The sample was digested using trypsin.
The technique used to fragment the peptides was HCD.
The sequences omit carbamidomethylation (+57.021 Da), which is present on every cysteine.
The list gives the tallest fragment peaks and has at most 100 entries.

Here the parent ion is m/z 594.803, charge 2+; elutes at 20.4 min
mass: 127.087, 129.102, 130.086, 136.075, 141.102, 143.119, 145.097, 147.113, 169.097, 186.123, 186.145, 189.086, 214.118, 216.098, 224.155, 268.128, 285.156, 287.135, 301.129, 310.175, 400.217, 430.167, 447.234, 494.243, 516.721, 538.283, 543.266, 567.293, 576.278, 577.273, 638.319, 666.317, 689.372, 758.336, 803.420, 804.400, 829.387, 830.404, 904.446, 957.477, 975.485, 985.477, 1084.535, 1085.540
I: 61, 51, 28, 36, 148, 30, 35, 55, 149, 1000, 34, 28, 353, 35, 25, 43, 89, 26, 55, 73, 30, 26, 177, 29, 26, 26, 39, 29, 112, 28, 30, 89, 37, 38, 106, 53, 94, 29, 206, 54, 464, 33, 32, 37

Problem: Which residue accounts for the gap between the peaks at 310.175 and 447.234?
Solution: Difference 137.059, in line with histidine (H) (residue mass 137.059).

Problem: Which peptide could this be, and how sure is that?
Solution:
1. NVATNIEHYK (prob. 99%)

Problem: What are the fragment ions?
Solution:
m/z 186.123: a2+
m/z 975.485: y8+
m/z 214.118: b2+
m/z 904.446: y7+
m/z 447.234: y3+
m/z 576.278: y4+
m/z 285.156: b3+
m/z 310.175: y2+
m/z 301.129: HY internal
m/z 147.113: y1+
m/z 957.477: y8-H2O+
m/z 129.102: y1-H2O+
m/z 268.128: b3-NH3+
m/z 689.372: y5+
m/z 136.075: immonium Y
m/z 216.098: TN internal
m/z 400.217: ATNI internal
m/z 130.086: y1-NH3+
m/z 287.135: ATN internal

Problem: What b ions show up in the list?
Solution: b2 and b3.

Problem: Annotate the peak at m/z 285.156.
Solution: m/z 285.156: b3+, the first 3 residues (NVA), charge 1+.

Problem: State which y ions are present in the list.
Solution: y1, y2, y3, y4, y5, y7 and y8.